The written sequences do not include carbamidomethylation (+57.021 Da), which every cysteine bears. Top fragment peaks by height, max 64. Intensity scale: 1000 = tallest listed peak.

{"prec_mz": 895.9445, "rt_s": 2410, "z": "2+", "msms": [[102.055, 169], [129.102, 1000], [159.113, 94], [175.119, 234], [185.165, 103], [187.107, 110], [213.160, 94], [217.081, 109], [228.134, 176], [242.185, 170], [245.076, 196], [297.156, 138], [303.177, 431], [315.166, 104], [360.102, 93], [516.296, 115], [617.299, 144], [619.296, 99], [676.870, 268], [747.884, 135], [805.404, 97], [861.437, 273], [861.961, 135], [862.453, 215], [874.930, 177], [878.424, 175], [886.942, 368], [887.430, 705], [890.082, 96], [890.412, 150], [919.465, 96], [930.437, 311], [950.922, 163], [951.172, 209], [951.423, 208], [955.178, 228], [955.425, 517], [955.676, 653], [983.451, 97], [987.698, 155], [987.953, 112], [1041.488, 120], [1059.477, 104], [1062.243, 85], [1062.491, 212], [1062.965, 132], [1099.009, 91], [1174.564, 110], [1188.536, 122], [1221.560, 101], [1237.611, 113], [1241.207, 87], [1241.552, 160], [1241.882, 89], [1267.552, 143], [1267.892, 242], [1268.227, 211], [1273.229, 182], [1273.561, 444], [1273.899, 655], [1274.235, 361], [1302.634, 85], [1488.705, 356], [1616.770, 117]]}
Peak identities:
ion	m/z
p-NH3²⁺	887.43
y2	303.18
p-H2O²⁺	886.94
b13	1488.71
y8	930.44
b7	861.44
y1	175.12
Imm-E	102.06
y5	617.30
y10	1188.54
b14	1616.77
y9	1059.48
a2	185.17
b2	213.16
b11	1302.63
Best candidate: VLFSREEGQQQGEQR
ID confidence: very strong
Modifications: none | Molecular formula: C74H119N25O27 | Theoretical neutral mass: 1789.8707 Da | Mass error: +2.1 ppm | Neutral mass: 1789.874 Da | Order not shown by the fragments: V1-L2, F3-R5, G8-Q10, G12-E13

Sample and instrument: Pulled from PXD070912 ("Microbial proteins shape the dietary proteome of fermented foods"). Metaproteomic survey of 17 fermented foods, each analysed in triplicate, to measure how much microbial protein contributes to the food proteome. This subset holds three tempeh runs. Experimental condition: material: tempeh; extract: SDS lysate, S-Trap tryptic peptides. The enzyme used for digestion was trypsin. Instrument used: Orbitrap Exploris 480. Fragmentation used: HCD.